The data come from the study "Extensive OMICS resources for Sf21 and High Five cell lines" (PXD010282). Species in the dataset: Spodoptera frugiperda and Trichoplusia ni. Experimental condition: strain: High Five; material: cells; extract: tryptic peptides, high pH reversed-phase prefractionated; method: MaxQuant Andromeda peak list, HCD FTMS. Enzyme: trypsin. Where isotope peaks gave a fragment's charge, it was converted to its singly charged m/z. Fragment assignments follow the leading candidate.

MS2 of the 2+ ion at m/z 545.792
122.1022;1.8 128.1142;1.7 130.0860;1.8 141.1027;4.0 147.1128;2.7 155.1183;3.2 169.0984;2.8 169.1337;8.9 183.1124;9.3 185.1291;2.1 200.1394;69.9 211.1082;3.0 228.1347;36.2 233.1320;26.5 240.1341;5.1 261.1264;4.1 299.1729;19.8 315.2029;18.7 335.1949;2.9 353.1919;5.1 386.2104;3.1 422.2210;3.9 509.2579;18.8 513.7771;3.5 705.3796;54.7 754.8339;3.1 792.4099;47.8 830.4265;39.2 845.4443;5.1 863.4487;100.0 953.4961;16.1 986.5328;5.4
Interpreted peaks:
  147.1128 y1 +K
  335.1949 y3 +ST
  422.2210 y4 +S
  509.2579 y5 +S
  705.3796 y7 +PV
  353.1919 y7^2
  792.4099 y8 +S
  863.4487 y9 +A
  228.1347 b2 +NL
  299.1729 b3 +A
  130.0860 y1-NH3
  845.4443 y9-H2O
  211.1082 b2-NH3
  200.1394 a2
  185.1291 internal-LA
Top hit: NLASPVSSSTK
Chance of being right: 0.99
Alternative assignments: nothing close
Modifications: none; Molecular formula: C45H79N13O18; Theoretical neutral mass: 1089.5666 Da; Backbone bonds with an ion: 7 of 10